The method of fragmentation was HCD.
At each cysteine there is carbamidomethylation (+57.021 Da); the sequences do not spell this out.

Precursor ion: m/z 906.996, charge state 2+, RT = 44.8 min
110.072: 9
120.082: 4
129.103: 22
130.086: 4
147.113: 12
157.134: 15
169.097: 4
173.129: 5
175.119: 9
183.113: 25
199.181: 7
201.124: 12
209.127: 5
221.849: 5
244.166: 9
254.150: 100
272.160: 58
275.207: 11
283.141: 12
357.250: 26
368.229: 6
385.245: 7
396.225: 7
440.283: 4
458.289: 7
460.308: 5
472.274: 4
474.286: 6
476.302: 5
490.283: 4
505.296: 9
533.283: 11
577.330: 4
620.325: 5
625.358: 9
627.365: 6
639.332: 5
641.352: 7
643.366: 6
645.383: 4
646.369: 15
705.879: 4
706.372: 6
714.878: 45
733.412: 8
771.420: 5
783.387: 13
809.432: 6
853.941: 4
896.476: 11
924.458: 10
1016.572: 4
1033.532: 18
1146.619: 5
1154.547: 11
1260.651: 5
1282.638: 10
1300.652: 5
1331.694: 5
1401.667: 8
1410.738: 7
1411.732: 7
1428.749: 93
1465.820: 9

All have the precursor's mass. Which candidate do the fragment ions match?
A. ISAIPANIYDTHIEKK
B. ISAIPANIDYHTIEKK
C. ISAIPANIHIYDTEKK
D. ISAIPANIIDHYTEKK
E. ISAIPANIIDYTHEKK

(C)

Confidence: 99%
Fragment ions:
147.113	y1+
275.207	y2+
505.296	y4+
620.325	y5+
783.387	y6+
896.476	y7+
1033.532	y8+
1146.619	y9+
1260.651	y10+
1331.694	y11+
1428.749	y12+
714.878	y12++
771.420	y13++
201.124	b2+
272.160	b3+
385.245	b4+
129.103	y1-H2O+
130.086	y1-NH3+
1410.738	y12-H2O+
1411.732	y12-NH3+
705.879	y12-H2O++
183.113	b2-H2O+
254.150	b3-H2O+
173.129	a2+
244.166	a3+
357.250	a4+
169.097	internal-PA
283.141	internal-PAN
396.225	internal-IPAN
533.283	internal-PANIH
646.369	internal-PANIHI
110.072	imm(H)